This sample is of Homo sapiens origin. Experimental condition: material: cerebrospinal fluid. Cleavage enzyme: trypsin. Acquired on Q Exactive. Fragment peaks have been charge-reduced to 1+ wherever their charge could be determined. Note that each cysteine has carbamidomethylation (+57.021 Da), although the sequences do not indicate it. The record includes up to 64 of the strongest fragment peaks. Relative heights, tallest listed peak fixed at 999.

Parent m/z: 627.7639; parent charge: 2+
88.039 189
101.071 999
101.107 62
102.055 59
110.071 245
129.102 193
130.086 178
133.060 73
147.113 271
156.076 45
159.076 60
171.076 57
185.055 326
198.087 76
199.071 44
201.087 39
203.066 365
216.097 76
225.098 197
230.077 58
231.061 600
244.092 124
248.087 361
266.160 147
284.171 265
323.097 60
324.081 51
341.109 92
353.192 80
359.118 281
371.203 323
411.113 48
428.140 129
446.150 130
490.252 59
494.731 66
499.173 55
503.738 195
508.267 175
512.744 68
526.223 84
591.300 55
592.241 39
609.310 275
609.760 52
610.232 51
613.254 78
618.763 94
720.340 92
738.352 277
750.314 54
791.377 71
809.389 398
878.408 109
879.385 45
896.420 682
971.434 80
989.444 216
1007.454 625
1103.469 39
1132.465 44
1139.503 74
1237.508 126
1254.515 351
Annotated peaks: y1 at 147.113, y2 at 284.171, y3 at 371.203, y4 at 508.267, y5 at 609.310, y6 at 738.352, y7 at 809.389, y8 at 896.420, y9++ at 512.744, y10 at 1139.503, b2 at 231.061, b3 at 359.118, b4 at 446.150, y1-H2O at 129.102, y1-NH3 at 130.086, y2-H2O at 266.160, y3-H2O at 353.192, y4-H2O at 490.252, y5-H2O at 591.300, y6-H2O at 720.340, y7-H2O at 791.377, y8-H2O at 878.408, y9-NH3 at 1007.454, y9-H2O++ at 503.738, b3-H2O at 341.109, b4-H2O at 428.140, b5-H2O at 499.173, a1 at 88.039, a2 at 203.066, parent-H2O++ at 618.763, internal SA at 159.076, internal QS-H2O at 198.087, internal AE at 201.087, internal QS at 216.097, internal HS at 225.098, internal DQ at 244.092, imm Q at 101.071, imm K at 101.107, imm E at 102.055, imm H at 110.071
Ranking:
1. DDQSAETHSHK (prob. 0.90)
Chemical formula: C49H75N17O22; Monoisotopic mass: 1253.5273 Da; Precursor mass error: -11.2 ppm; Source protein: Osteopontin (SPP1, P10451); Taxon: Homo sapiens; Measured neutral mass: 1253.513 Da; Cleavage: one end was not made by the enzyme; Order not shown by the fragments: none